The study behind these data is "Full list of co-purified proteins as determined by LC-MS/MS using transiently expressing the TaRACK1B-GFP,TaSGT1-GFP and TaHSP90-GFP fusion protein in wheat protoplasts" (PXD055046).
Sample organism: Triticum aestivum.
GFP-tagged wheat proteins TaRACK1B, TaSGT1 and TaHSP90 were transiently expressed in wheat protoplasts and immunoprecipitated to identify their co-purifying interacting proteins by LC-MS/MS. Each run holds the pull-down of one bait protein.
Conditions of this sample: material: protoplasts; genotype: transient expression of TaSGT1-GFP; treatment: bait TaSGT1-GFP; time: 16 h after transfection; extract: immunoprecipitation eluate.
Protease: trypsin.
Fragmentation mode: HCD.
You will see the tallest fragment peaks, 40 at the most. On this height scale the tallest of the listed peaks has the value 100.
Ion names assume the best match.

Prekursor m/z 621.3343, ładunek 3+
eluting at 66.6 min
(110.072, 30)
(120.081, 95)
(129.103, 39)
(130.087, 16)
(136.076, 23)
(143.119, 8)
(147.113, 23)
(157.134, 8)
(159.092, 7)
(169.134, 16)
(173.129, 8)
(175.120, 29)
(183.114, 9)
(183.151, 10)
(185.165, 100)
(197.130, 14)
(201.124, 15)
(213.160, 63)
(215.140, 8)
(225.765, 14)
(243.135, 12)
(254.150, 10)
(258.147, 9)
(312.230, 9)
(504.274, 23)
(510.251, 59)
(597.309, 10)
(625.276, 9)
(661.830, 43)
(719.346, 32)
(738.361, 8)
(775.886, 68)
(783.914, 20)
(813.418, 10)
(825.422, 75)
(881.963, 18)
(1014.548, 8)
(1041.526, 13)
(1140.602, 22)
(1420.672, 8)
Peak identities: 175.12: y1 +R, 510.25: y4 +MGF, 625.28: y5 +D, 738.36: y6 +L, 504.27: y8++ +RL, 597.31: y10++ +AD, 661.83: y11++ +E, 719.35: y12++ +D, 775.89: y13++ +L, 825.42: y14++ +V, 881.96: y15++ +L, 213.16: b2 +VL, 312.23: b3 +V, 185.17: a2, 120.08: F immonium
Potential peptides:
- VLVLDEADRLLDMGFR - 99%
Mods: none
Formula: C82H136N22O25S
Precursor mass error: +2.3 ppm
Share of listed intensity explained: 64%
Bonds covered: 11 of 15
Measured neutral mass: 1860.981 Da